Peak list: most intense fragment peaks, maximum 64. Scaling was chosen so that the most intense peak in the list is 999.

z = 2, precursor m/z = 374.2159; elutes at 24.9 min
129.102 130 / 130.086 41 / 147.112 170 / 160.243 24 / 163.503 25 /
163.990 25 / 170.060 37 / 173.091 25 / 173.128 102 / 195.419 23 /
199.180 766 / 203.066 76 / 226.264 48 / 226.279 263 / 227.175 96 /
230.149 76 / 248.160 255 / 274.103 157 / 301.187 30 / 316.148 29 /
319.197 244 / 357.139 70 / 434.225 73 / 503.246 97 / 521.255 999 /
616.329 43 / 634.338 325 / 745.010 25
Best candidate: LISDATK
Estimated probability: 0.99
Chemical formula: C32H58N8O12
Calculated mass: 746.4174 Da
Precursor error: -0.2 ppm
Intensity explained: 85%
Cleavages seen: 6 of 6
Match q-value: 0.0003
Precursor neutral mass: 746.417 Da
Residues whose order the peaks leave open: none
Explained peaks:
- y1-H2O+, 129.102
- y1-NH3+, 130.086
- y1+, 147.112
- internal AT, 173.091
- a2+, 199.180
- internal SD, 203.066
- b2+, 227.175
- y2-H2O+, 230.149
- y2+, 248.160
- internal SDA, 274.103
- y3-H2O+, 301.187
- internal ISD, 316.148
- y3+, 319.197
- y4+, 434.225
- y5-H2O+, 503.246
- y5+, 521.255
- y6-H2O+, 616.329
- y6+, 634.338

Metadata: The study's record names Synechocystis sp. PCC 6803 and Chlamydomonas reinhardtii. Sample conditions: extract: co-immunoprecipitation eluate, in-gel trypsin digest. The enzyme used for digestion was trypsin. Fragmentation = HCD.